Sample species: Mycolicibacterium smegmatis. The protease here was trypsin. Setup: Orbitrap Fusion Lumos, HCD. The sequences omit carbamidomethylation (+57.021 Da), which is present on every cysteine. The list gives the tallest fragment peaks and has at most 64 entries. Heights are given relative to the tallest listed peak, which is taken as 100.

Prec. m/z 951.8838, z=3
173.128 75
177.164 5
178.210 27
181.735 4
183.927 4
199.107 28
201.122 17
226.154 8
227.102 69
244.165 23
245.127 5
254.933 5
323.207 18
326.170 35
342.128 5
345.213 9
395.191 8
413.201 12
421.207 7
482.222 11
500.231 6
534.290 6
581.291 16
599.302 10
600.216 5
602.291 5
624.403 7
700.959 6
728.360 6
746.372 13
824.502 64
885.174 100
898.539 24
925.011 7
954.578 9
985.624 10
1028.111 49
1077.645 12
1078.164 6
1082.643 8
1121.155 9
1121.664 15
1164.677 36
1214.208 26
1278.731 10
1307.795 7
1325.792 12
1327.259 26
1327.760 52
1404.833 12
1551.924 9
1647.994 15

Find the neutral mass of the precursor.
Result 2852.630 Da; calc: (m/z − 1.00728) × 3.

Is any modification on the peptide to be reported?
No, none to report.

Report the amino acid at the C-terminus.
Residue: lysine (K).

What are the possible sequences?
TVPEVSSVFIFPPKPKDVLTITLTPK
Confidence: firm

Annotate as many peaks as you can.
173.128 (a2), 199.107 (internal-TP), 201.122 (b2), 226.154 (y2-H2O), 227.102 (internal-PE), 244.165 (y2), 245.127 (internal-FP), 323.207 (internal-PPK), 326.170 (internal-VPE), 345.213 (y3), 413.201 (internal-PEVS), 421.207 (internal-SSVF), 500.231 (internal-PEVSS), 599.302 (internal-PEVSSV), 824.502 (y15 2+), 885.174 (y24 3+), 954.578 (y17 2+), 985.624 (y9), 1028.111 (y18 2+), 1077.645 (y19 2+), 1082.643 (y10-H2O), 1121.155 (y20 2+), 1121.664 (y20 2+ isotope), 1164.677 (y21 2+), 1214.208 (y22 2+), 1278.731 (y23 2+), 1307.795 (y12-H2O), 1325.792 (y12), 1327.259 (y24 2+), 1327.760 (y24 2+ isotope), 1647.994 (y15)